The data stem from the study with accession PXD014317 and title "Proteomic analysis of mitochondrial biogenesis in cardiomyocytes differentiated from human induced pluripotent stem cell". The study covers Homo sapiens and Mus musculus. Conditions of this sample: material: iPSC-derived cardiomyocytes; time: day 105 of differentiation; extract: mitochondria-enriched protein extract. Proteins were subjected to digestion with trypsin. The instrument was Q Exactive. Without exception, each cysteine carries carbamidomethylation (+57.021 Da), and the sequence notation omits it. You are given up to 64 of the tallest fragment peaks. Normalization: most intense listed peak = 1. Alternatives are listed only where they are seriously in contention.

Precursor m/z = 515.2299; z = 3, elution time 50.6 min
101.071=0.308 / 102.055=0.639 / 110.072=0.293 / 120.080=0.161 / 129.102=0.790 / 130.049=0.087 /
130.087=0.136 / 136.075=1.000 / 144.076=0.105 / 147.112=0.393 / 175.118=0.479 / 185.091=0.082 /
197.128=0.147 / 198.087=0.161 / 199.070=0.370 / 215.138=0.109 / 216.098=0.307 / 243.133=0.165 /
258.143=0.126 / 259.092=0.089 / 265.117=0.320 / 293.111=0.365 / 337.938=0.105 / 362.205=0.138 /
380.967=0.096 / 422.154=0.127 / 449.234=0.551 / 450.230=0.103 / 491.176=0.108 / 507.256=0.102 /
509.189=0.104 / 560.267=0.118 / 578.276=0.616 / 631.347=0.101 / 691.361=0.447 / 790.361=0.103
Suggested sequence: YEESQSELESSQK
Assignment confidence: near certain, 99%
Formula: C63H98N16O29; Intensity explained: 75%; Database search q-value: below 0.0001; Observed mass: 1542.668 Da; Order taken from the database: Y1-E2, Q5-E7, S11-Q12
Ions assigned:
101.071=0.308 [immonium Q] / 102.055=0.639 [immonium E] / 110.072=0.293 [?] / 120.080=0.161 [?] / 129.102=0.790 [y1-H2O] / 130.049=0.087 [?] /
130.087=0.136 [y1-NH3] / 136.075=1.000 [immonium Y] / 144.076=0.105 [?] / 147.112=0.393 [y1] / 175.118=0.479 [?] / 185.091=0.082 [?] /
197.128=0.147 [?] / 198.087=0.161 [internal SQ-H2O] / 199.070=0.370 [?] / 215.138=0.109 [internal EL-CO] / 216.098=0.307 [internal SQ] / 243.133=0.165 [internal EL] /
258.143=0.126 [y2-NH3] / 259.092=0.089 [internal EE] / 265.117=0.320 [a2] / 293.111=0.365 [b2] / 337.938=0.105 [?] / 362.205=0.138 [y3] /
380.967=0.096 [?] / 422.154=0.127 [b3] / 449.234=0.551 [y4] / 450.230=0.103 [?] / 491.176=0.108 [b4-H2O] / 507.256=0.102 [?] /
509.189=0.104 [b4] / 560.267=0.118 [y5-H2O] / 578.276=0.616 [y5] / 631.347=0.101 [?] / 691.361=0.447 [y6] / 790.361=0.103 [?]